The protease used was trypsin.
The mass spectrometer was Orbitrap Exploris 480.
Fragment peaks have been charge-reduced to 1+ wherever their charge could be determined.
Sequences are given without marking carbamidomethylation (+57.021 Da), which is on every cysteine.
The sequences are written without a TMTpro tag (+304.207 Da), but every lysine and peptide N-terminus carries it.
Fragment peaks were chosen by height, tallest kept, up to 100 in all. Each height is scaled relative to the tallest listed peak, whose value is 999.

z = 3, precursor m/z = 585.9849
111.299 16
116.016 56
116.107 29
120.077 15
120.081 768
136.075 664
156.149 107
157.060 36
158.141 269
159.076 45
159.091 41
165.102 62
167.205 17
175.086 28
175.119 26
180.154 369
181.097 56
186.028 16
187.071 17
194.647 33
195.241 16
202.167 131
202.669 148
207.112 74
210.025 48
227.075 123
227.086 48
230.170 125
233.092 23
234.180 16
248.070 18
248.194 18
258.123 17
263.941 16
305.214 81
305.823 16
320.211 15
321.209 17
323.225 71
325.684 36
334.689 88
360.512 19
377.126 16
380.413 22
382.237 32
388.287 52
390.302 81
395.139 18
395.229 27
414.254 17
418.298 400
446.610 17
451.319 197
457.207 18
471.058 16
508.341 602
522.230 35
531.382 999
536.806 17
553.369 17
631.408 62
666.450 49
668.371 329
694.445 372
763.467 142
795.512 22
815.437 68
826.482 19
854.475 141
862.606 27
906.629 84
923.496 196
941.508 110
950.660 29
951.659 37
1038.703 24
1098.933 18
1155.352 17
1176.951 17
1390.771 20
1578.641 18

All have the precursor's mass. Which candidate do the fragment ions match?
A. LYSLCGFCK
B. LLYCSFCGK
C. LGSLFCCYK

LLYCSFCGK, option B.

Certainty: near certain, 99%
Peak labels: 451.319 [y_1] | 508.341 [y_2] | 668.371 [y_3] | 334.689 [y_3^2+] | 815.437 [y_4] | 418.298 [b_1] | 531.382 [b_2] | 694.445 [b_3] | 854.475 [b_4] | 941.508 [b_5] | 923.496 [b_5-H2O] | 390.302 [a_1] | 666.450 [a_3] | 826.482 [a_4] | 248.070 [internal CS] | 377.126 [internal CSF-H2O] | 395.139 [internal CSF] | 120.081 [Imm-F] | 136.075 [Imm-Y] | 305.214 [intact tag]